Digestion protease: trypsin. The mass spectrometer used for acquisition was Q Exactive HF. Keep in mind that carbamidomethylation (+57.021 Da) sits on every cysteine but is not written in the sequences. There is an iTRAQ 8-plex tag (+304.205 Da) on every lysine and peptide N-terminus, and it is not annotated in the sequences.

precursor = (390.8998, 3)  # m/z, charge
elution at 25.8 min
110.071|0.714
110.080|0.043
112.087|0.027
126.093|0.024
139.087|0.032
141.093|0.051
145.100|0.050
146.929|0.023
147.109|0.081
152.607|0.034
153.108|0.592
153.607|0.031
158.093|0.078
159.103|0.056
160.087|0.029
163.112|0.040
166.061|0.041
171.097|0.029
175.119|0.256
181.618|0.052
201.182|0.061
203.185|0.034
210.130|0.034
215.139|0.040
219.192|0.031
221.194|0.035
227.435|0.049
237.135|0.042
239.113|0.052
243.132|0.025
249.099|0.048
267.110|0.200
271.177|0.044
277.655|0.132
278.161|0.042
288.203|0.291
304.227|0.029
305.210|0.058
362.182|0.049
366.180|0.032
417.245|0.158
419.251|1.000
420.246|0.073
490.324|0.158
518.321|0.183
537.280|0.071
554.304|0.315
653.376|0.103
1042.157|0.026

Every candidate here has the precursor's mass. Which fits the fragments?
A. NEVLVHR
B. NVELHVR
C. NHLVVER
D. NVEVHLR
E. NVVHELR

It's E: NVVHELR. b and y ions matched in the spectrum: 2 for A, 4 for B, 2 for C, 5 for D and 8 for E.

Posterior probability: 99%
Ion assignments: [(110.071, "immonium H"), (112.087, "immonium R-NH3"), (158.093, "y_1-NH3"), (175.119, "y_1"), (215.139, "internal EL-CO"), (237.135, "internal VH"), (239.113, "internal HE-CO"), (243.132, "internal EL"), (249.099, "internal HE-H2O"), (267.110, "internal HE"), (271.177, "y_2-NH3"), (277.655, "y_4++"), (288.203, "y_2"), (305.210, "tag ion"), (366.180, "internal VHE"), (417.245, "y_3"), (419.251, "b_1"), (490.324, "a_2"), (518.321, "b_2"), (537.280, "y_4-NH3"), (554.304, "y_4"), (653.376, "y_5")]